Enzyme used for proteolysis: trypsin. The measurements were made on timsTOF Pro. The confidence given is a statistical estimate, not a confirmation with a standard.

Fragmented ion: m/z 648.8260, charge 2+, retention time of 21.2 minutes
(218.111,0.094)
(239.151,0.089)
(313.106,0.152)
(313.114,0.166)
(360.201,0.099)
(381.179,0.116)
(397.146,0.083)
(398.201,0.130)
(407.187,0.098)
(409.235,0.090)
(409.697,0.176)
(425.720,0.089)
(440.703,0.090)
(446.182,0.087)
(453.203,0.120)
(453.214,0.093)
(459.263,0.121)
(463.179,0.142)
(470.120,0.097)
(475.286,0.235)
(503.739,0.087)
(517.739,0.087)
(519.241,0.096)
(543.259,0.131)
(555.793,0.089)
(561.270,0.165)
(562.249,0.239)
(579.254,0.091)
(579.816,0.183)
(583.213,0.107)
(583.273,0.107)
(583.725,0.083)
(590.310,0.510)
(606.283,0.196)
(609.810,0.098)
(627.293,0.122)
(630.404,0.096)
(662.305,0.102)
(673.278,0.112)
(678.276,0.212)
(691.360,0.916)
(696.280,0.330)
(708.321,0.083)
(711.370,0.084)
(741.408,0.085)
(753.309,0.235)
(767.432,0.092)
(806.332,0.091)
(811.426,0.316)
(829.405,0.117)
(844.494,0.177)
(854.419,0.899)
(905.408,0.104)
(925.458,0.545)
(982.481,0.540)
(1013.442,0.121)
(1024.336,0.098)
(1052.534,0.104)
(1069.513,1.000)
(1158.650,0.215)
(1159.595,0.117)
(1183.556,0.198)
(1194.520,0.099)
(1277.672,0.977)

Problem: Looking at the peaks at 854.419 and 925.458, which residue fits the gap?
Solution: Gap of 71.039 observed, consistent with residue mass 71.037 for alanine (A).

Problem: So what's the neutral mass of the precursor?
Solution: 1295.637 Da. Working: subtract the proton mass 1.00728 from the m/z, then multiply by 2.

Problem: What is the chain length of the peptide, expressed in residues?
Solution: 12 amino acid residues.

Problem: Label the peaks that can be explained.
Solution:
y(4)+: 475.286
y(11)-H2O++: 583.273
y(5)+: 590.310
b(6)+: 606.283
y(6)+: 691.360
y(7)+: 854.419
y(8)+: 925.458
y(9)+: 982.481
y(10)+: 1069.513
y(11)+: 1183.556

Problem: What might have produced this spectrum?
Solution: LNSGAYTDTVQK (prob. 99%)